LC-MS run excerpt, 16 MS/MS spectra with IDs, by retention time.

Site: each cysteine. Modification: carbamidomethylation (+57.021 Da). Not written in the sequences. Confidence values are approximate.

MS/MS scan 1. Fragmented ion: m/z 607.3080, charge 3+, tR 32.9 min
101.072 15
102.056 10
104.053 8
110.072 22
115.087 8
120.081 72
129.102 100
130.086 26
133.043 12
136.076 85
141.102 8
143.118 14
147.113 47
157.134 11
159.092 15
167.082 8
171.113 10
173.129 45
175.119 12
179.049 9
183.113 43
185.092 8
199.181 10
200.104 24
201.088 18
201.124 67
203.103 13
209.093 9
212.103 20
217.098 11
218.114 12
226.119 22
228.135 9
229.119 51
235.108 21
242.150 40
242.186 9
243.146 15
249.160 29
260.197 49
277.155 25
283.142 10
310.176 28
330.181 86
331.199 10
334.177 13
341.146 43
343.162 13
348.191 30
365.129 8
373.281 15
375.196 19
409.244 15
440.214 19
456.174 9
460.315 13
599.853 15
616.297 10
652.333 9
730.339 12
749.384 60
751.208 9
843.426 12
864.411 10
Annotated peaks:
imm. E 102.056
y1-H2O 129.102
y1-NH3 130.086
imm. Y 136.076
y1 147.113
a2 201.124
b2 229.119
y2 310.176
int PNE 341.146
int DIN 343.162
y6 2+ 375.196
y3 409.244
int LDPN 440.214
int DPNE 456.174
y5 652.333
y6 749.384
b8 843.426
y7 864.411
Leading candidate: LDINKDGSLDPNEVYK (99%)
Explained intensity: 41% | Order not shown by the fragments: L1-D2, I3-S8, N12-E13

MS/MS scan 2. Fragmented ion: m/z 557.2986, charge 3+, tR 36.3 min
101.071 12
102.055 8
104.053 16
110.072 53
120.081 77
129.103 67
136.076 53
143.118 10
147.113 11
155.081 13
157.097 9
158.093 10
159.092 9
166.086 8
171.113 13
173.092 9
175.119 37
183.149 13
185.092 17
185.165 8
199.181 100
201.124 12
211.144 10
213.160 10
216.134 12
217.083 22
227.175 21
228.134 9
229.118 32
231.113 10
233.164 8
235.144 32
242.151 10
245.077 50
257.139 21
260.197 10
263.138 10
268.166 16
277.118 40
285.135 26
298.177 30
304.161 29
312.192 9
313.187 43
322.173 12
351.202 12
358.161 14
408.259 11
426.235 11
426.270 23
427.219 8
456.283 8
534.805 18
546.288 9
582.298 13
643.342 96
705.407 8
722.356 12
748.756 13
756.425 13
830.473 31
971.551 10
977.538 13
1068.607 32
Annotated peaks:
imm. E 102.055
imm. M 104.053
y1-NH3 158.093
y1 175.119
a2 199.181
b2 227.175
y2 304.161
int PSK 313.187
y5 2+ 322.173
int IDE 358.161
int PSKI 426.270
y9 2+ 534.805
y4 546.288
y5 643.342
y12 2+ 722.356
y6 756.425
y8 971.551
y9 1068.607
Leading candidate: LIDEMPSKIPIEER (99%)
Explained intensity: 36% | Order not shown by the fragments: D3-M5, S7-K8, I11-E12

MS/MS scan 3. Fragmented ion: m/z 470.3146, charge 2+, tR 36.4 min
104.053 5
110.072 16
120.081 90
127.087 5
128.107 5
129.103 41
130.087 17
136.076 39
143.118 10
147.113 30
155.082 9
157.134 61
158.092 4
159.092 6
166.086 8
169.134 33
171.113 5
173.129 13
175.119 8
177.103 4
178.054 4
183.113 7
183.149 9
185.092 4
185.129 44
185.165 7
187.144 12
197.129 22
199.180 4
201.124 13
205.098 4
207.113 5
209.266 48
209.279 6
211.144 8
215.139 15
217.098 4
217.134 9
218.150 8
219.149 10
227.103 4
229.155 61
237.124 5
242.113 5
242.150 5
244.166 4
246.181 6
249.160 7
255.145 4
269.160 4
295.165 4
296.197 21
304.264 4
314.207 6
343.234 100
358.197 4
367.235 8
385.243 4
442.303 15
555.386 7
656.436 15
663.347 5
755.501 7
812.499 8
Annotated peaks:
y1-H2O 129.103
y1-NH3 130.087
y1 147.113
a2 157.134
b2 185.129
y2-NH3 229.155
y2 246.181
int VPV 296.197
int VTI 314.207
y3 343.234
b4-H2O 367.235
b4 385.243
y4 442.303
y5 555.386
y6 656.436
y7 755.501
Leading candidate: LAVTIVPVK (99%)
Explained intensity: 46% | Order not shown by the fragments: L1-A2

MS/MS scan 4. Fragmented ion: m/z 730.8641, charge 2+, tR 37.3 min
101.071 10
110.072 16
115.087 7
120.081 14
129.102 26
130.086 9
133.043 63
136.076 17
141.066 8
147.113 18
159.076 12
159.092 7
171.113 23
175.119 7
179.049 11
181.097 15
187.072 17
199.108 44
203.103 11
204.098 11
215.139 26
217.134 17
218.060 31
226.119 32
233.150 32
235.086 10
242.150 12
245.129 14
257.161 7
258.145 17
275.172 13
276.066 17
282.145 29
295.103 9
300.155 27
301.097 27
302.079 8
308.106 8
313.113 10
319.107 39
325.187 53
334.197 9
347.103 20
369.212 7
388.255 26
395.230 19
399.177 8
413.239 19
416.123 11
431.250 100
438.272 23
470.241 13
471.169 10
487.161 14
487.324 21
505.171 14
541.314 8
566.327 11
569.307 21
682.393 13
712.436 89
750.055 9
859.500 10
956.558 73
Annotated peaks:
imm. Q 101.071
imm. F 120.081
y1-H2O 129.102
y1-NH3 130.086
imm. C(cam) 133.043
y1 147.113
a2 159.076
b2 187.072
y2-H2O 257.161
y2-NH3 258.145
y2 275.172
a3 319.107
int PQV 325.187
b3 347.103
y3 388.255
int PQVL 438.272
int PFPQ 470.241
b5-H2O 487.161
y4 487.324
b5 505.171
int PQVLQ 566.327
int PFPQV 569.307
int PFPQVL 682.393
y6 712.436
y7 859.500
y8 956.558
Leading candidate: ADCGTPFPQVLQK (99%)
Explained intensity: 49% | Species: Macrostomum lignano | Order not shown by the fragments: A1-D2, G4-T5, P8-Q9

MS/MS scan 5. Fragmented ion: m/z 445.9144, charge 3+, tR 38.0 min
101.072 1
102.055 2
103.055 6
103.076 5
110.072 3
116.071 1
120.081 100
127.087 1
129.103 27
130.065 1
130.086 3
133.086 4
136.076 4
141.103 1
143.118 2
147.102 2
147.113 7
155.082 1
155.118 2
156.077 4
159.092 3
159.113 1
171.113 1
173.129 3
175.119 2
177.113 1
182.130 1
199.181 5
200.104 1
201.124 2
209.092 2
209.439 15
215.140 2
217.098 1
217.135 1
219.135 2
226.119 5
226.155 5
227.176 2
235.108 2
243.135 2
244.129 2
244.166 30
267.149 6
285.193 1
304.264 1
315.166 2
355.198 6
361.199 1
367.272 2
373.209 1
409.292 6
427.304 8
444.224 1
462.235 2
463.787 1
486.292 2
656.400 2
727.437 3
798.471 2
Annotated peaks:
imm. E 102.055
imm. F 120.081
y1-H2O 129.103
y1-NH3 130.086
int GL-CO 143.118
y1 147.113
int GL 171.113
int LL-CO 199.181
int AAG 200.104
int LE-CO 215.140
y2-H2O 226.155
int LL 227.176
int LE 243.135
int DK 244.129
y2 244.166
a2 267.149
int DKA 315.166
y3-H2O 355.198
y3 373.209
int FDKA 462.235
y9 2+ 463.787
y4 486.292
y6 656.400
y7 727.437
y8 798.471
Leading candidate: FFDKAAGLLEPK (99%)
Explained intensity: 69% | Order not shown by the fragments: F1-D3, G7-L8

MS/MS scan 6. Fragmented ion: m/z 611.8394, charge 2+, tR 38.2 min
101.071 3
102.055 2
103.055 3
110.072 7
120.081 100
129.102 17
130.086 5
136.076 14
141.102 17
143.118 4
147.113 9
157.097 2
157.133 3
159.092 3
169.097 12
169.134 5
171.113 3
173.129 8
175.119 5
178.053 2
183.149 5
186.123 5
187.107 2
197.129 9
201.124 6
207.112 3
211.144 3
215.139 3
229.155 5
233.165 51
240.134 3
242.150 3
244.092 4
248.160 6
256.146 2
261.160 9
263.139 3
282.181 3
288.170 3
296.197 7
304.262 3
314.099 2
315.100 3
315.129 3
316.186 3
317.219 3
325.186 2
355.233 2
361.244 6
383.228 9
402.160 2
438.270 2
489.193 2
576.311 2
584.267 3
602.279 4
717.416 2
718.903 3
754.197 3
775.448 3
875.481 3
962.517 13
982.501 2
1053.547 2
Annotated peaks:
imm. Q 101.071
imm. F 120.081
y1-H2O 129.102
y1-NH3 130.086
y1 147.113
int LS-CO 173.129
int LT-H2O 197.129
int LS 201.124
int LT 215.139
a2 233.165
int QL 242.150
int DQ 244.092
y2 248.160
b2 261.160
int ADQ 315.129
int QLL 355.233
y3 361.244
int SADQ 402.160
y6 717.416
y8 875.481
y9 962.517
Leading candidate: FLSSADQLLTK (99%)
Explained intensity: 60% | Order not shown by the fragments: F1-L2, S4-A5, D6-L8

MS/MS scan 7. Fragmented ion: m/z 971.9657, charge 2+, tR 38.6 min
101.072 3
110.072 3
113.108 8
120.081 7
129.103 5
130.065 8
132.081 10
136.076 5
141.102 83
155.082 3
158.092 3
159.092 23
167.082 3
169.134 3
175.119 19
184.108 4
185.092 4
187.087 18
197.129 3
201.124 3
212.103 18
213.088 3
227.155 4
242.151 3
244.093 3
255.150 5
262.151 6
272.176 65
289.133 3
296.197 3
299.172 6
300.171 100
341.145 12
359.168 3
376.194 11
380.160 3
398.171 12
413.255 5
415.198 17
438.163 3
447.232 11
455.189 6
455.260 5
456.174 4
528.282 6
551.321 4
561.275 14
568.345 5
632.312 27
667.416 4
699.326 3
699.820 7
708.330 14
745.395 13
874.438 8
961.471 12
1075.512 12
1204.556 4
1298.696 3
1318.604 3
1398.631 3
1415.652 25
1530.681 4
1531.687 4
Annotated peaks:
y1-NH3 158.092
imm. W 159.092
y1 175.119
int PN-CO 184.108
int DP-CO 185.092
int PN 212.103
int DP 213.088
int NE 244.093
y2 262.151
a2 272.176
int IAN 299.172
b2 300.171
int PNE 341.145
y3-NH3 359.168
y3 376.194
b3 413.255
int WLD 415.198
y4 447.232
int PNEN 455.189
int DPNE 456.174
b4 528.282
y5 561.275
y6 632.312
y13-H2O 2+ 699.326
y13-NH3 2+ 699.820
y13 2+ 708.330
y7 745.395
y8 874.438
y9 961.471
y10 1075.512
y11 1204.556
y12 1318.604
y13-NH3 1398.631
y13 1415.652
y14 1530.681
y14 isotope 1531.687
Leading candidate: IWLDPNENSEIANANSR (99%)
Explained intensity: 68% | Order not shown by the fragments: I1-W2

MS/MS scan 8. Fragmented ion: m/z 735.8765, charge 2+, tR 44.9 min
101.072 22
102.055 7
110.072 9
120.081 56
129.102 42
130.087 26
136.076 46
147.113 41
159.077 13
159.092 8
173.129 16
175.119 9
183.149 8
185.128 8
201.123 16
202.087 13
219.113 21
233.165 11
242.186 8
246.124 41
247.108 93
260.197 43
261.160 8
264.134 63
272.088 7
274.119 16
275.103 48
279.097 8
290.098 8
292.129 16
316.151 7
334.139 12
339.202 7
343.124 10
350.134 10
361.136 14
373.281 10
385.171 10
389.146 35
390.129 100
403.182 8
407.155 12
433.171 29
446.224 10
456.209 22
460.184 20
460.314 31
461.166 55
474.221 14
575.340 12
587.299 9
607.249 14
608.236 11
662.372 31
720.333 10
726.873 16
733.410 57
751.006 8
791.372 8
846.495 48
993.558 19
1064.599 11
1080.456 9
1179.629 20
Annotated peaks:
a1 101.072
imm. F 120.081
y1-H2O 129.102
y1-NH3 130.087
imm. Y 136.076
y1 147.113
int AS 159.077
int SI-CO 173.129
int LA 185.128
int SI 201.123
int AF 219.113
int FL-CO 233.165
y2-H2O 242.186
y2 260.197
int FL 261.160
a2 264.134
int SDS-H2O 272.088
b2-H2O 274.119
b2-NH3 275.103
int YD 279.097
int SDS 290.098
b2 292.129
int DSI 316.151
int DAF 334.139
int YDA 350.134
int ASDS 361.136
y3 373.281
b3-H2O 389.146
b3-NH3 390.129
int SDSI 403.182
b3 407.155
b4-H2O 460.184
y4 460.314
b4-NH3 461.166
y5 575.340
b5-H2O 607.249
b5-NH3 608.236
y6 662.372
b6-H2O 720.333
p-H2O 2+ 726.873
y7 733.410
b7-H2O 791.372
y8 846.495
y9 993.558
y10 1064.599
b10-H2O 1080.456
y11 1179.629
Leading candidate: QYDAFLASDSIIK (99%)
Explained intensity: 79% | Order not shown by the fragments: Q1-Y2

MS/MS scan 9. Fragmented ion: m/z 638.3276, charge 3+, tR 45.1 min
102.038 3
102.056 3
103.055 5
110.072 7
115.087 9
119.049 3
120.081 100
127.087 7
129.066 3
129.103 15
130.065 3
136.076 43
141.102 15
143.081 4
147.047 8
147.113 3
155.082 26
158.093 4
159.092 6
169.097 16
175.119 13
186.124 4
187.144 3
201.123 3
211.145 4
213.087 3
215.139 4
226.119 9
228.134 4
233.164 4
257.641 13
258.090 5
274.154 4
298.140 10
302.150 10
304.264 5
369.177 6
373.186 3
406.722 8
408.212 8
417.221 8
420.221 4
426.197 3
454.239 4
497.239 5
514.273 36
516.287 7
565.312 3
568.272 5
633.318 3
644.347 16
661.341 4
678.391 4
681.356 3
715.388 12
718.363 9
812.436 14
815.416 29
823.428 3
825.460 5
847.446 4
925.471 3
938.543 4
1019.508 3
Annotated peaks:
imm. E 102.056
a2 115.087
imm. F 120.081
int PG-CO 127.087
int AG 129.066
int PA-CO 141.102
b2 143.081
int PG 155.082
y1-NH3 158.093
int PA 169.097
y1 175.119
int LP 211.145
int PGA 226.119
y6 2+ 257.641
int PAE 298.140
int GFP 302.150
int PAEA 369.177
int AGFP 373.186
y9 2+ 408.212
y5 417.221
int PAEAG 426.197
int PAEAGA 497.239
y6 514.273
y7 661.341
b8 681.356
y8 718.363
y9 815.416
b10 823.428
y11 1019.508
Leading candidate: AALPAEAGAAAGFPGFPGAGGR (90%)
Explained intensity: 61% | Order not shown by the fragments: L3-G8, G12-F13, G18-G21

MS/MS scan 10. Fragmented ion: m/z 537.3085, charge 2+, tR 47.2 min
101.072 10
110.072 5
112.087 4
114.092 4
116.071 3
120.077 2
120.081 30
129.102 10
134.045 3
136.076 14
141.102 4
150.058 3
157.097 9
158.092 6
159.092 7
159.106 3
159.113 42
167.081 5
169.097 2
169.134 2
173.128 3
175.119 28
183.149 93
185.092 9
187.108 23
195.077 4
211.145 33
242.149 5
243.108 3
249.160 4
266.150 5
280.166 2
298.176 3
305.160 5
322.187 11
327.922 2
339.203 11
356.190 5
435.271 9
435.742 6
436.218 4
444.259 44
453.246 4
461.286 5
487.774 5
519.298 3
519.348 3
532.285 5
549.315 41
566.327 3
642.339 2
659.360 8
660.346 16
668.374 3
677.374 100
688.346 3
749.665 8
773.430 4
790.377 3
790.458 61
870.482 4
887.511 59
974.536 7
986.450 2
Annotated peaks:
imm. Q 101.072
imm. R-NH3 112.087
imm. F 120.081
int SP-CO 157.097
y1-NH3 158.092
a2 159.113
int SP-H2O 167.081
b2-H2O 169.097
y1 175.119
int PL-CO 183.149
int SP 185.092
b2 187.108
int PL 211.145
int LQ 242.149
int QN 243.108
b3-H2O 266.150
int SPL-H2O 280.166
int SPL 298.176
y2-NH3 305.160
y2 322.187
int PLQ 339.203
int LQN 356.190
y3 435.271
y7-NH3 2+ 435.742
y7 2+ 444.259
int PLQN 453.246
y8 2+ 487.774
y4-NH3 532.285
y4 549.315
int PLQNL 566.327
y5-NH3 660.346
y5 677.374
y6-NH3 773.430
y6 790.458
y7-NH3 870.482
y7 887.511
y8 974.536
Leading candidate: VSPLQNLFR (99%)
Explained intensity: 86% | Order not shown by the fragments: none

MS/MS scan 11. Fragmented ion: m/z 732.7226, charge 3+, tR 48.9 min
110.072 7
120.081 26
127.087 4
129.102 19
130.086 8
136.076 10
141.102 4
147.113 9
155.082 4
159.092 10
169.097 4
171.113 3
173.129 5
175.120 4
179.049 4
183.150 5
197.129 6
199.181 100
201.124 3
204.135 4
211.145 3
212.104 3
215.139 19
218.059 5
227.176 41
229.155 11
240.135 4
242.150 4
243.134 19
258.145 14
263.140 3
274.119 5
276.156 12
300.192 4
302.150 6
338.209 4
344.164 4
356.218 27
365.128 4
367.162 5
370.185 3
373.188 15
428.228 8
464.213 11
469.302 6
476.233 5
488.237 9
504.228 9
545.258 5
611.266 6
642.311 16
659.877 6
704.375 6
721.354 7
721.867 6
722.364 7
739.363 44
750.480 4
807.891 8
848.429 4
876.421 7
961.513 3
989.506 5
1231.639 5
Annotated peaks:
int PG-CO 127.087
y1-H2O 129.102
y1-NH3 130.086
imm. Y 136.076
y1 147.113
int PG 155.082
int LG 171.113
int LP-CO 183.150
a2 199.181
int LP 211.145
int IE-CO 215.139
b2 227.176
int IE 243.134
y2-H2O 258.145
y2 276.156
b3-H2O 338.209
b3 356.218
int PGPD 367.162
y7 2+ 370.185
int GVDR 428.228
int PPGPD 464.213
b4 469.302
y4 488.237
y5 545.258
y6 642.311
y7-H2O 721.354
y13 2+ 721.867
y13 2+ isotope 722.364
y7 739.363
y15 2+ 807.891
Leading candidate: LIELLGDGVDRYLPPGPDEK (99%)
Explained intensity: 68% | Order not shown by the fragments: G6-D7, G8-L13, P17-D18

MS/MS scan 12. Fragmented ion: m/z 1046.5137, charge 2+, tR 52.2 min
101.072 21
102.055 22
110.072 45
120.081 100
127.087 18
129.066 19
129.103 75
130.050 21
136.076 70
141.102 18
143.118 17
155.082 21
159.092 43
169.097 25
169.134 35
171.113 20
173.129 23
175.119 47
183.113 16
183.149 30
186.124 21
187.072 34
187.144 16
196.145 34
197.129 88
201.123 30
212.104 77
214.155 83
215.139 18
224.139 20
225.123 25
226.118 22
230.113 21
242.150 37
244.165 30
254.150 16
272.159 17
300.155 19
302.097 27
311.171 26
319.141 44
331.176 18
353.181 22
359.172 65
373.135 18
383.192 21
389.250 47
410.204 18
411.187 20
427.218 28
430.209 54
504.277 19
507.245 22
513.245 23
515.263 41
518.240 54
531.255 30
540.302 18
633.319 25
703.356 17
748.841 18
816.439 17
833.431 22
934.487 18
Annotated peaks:
a1 101.072
imm. E 102.055
y1 175.119
a2 214.155
b2-H2O 224.139
b2-NH3 225.123
b2 242.150
int GLT-H2O 254.150
int GLT 272.159
int IEG 300.155
b3-H2O 353.181
y3 389.250
b4-H2O 410.204
b4-NH3 411.187
y4 504.277
y5 633.319
y7 833.431
y8 934.487
Leading candidate: QIEGLTQCDLTSIEDTLR (90%)
Explained intensity: 25% | Order not shown by the fragments: Q1-I2, E3-L10, S12-I13, T16-L17

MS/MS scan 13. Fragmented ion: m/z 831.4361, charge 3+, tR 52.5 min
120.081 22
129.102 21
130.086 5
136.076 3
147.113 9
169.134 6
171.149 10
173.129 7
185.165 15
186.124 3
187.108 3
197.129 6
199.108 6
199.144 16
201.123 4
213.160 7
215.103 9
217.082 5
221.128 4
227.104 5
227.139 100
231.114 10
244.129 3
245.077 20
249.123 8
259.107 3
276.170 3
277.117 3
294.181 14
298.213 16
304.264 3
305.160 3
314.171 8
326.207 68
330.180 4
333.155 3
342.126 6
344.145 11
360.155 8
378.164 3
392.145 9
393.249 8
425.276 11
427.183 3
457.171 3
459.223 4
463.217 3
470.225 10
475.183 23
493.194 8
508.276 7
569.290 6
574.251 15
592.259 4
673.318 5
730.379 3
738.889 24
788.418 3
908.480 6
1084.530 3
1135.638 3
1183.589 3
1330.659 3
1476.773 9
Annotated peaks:
imm. F 120.081
y1-H2O 129.102
y1-NH3 130.086
y1 147.113
int TV-CO 173.129
int LV-CO 185.165
int VD-CO 187.108
y3 2+ 197.129
int PE-CO 199.108
a2 199.144
int TV 201.123
int LV 213.160
int VD 215.103
int DE-CO 217.082
int FT-CO 221.128
int PE 227.104
b2 227.139
int FT-H2O 231.114
int DK 244.129
int DE 245.077
int FT 249.123
int EF-H2O 259.107
y2-H2O 276.170
int EF 277.117
y2 294.181
a3 298.213
int VVD 314.171
b3 326.207
int VDE 344.145
int EFT-H2O 360.155
int EFT 378.164
int DEF 392.145
y3 393.249
b4 425.276
int PEDK 470.225
int DEFT 493.194
y4 508.276
int PEDKV 569.290
y13-NH3 2+ 730.379
y13 2+ 738.889
y14 2+ 788.418
y8 908.480
y10 1135.638
y13 1476.773
Leading candidate: [+42.0106]-ALVVDEFTVPEDKVNSAKDVFK (99%)
Explained intensity: 83% | Order not shown by the fragments: A1-L2, D5-T8, P10-D12, K13-V14, N15-K18

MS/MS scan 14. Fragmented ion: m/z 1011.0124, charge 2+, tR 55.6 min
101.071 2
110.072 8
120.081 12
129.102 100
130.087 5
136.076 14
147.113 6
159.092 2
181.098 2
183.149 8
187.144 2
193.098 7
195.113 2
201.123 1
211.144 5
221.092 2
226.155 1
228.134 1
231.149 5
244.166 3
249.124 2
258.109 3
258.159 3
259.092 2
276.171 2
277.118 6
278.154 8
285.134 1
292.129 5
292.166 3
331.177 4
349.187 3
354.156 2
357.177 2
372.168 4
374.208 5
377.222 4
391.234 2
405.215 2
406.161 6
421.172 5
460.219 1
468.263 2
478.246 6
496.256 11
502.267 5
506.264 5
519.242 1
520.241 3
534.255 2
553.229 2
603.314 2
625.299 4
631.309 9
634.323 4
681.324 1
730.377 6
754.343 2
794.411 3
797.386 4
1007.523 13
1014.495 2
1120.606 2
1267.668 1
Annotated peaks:
imm. Q 101.071
imm. F 120.081
y1-H2O 129.102
y1-NH3 130.087
imm. Y 136.076
y1 147.113
a2 193.098
b2 221.092
y2 278.154
b3-H2O 331.177
b3 349.187
int QEV 357.177
int PIY 374.208
y3 377.222
int KFE 405.215
int FEE 406.161
int YQE 421.172
a4 468.263
b4-H2O 478.246
b4 496.256
int PIYQ 502.267
y4 506.264
int EEFL 519.242
int YQEV 520.241
int KFEE 534.255
int FEEF 553.229
b5 625.299
int PIYQE 631.309
y5 634.323
int PIYQEV 730.377
b6 754.343
y6 797.386
y8 1007.523
b8 1014.495
y9 1120.606
y10 1267.668
Leading candidate: GYKFEEFLPIYQEVMK (99%)
Explained intensity: 77% | Order not shown by the fragments: G1-Y2, P9-I10

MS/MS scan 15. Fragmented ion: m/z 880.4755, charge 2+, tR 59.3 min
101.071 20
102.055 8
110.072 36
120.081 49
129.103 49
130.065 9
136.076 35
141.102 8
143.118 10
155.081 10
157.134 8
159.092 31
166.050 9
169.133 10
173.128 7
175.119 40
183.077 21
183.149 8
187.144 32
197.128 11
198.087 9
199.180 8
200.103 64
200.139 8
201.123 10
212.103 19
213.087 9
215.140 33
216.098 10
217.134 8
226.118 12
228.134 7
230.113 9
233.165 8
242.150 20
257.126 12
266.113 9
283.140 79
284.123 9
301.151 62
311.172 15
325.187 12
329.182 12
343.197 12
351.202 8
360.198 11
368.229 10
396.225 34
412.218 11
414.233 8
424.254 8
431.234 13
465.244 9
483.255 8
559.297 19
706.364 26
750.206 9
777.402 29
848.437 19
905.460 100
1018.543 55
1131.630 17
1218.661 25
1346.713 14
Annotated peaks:
imm. Q 101.071
imm. F 120.081
int SL-CO 173.128
y1 175.119
b2-NH3 183.077
int TI-CO 187.144
int TI-H2O 197.128
int QS-H2O 198.087
b2 200.103
int SL 201.123
int QT-H2O 212.103
int TI 215.140
int QS 216.098
int QT 230.113
int IQ 242.150
int AGQ 257.126
b3-H2O 283.140
b3-NH3 284.123
b3 301.151
int IQS-H2O 311.172
int QTI-H2O 325.187
int IQS 329.182
int QTI 343.197
y3 360.198
b4-H2O 396.225
b4 414.233
y4 431.234
y6 559.297
y7 706.364
y8 777.402
y9 848.437
y10 905.460
y11 1018.543
y12 1131.630
y13 1218.661
y14 1346.713
Leading candidate: AQTIQSLIGAAFGAAGQR (99%)
Explained intensity: 72% | Order not shown by the fragments: A1-Q2, G13-A14, G16-Q17

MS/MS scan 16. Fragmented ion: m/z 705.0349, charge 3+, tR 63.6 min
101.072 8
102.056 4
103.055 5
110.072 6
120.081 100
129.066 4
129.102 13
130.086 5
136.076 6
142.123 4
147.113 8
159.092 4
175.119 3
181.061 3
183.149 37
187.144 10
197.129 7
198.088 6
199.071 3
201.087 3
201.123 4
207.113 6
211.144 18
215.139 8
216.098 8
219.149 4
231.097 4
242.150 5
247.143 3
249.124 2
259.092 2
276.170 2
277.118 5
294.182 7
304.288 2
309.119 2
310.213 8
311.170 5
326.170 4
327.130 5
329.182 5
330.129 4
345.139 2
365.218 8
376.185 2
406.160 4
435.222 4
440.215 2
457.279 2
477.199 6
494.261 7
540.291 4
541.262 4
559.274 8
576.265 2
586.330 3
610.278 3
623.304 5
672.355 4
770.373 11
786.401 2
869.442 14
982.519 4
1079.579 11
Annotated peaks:
imm. Q 101.072
imm. E 102.056
imm. F 120.081
y1-H2O 129.102
y1-NH3 130.086
y1 147.113
int PI-CO 183.149
a2 187.144
b2-H2O 197.129
int SQ-H2O 198.088
int EA 201.087
int PI 211.144
b2 215.139
int SQ 216.098
int VF-CO 219.149
int TE 231.097
int QL 242.150
int VF 247.143
int FE-CO 249.124
int EE 259.092
y2-H2O 276.170
int FE 277.118
y2 294.182
int PIV 310.213
int SQL-H2O 311.170
b3-H2O 326.170
int ESQ-H2O 327.130
int SQL 329.182
int EEA 330.129
int ESQ 345.139
y3 365.218
int VFE 376.185
int FEE 406.160
y7 2+ 435.222
int FPIV 457.279
int FEEA 477.199
y4 494.261
y9 2+ 540.291
b5-H2O 541.262
b5 559.274
y5 623.304
b6 672.355
y6 770.373
y7 869.442
y8 982.519
y9 1079.579
Leading candidate: LTESQLQSFPIVFEEAFK (99%)
Explained intensity: 86% | Order not shown by the fragments: L1-T2, E3-Q5, Q7-F9

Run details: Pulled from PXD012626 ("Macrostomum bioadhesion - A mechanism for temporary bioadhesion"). Taxonomy: Macrostomum lignano. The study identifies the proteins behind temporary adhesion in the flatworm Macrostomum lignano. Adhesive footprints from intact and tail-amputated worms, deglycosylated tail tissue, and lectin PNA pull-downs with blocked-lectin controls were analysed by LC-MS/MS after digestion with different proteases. Proteins were proteolysed with trypsin. Precursors were fragmented using HCD; instrument: Q Exactive.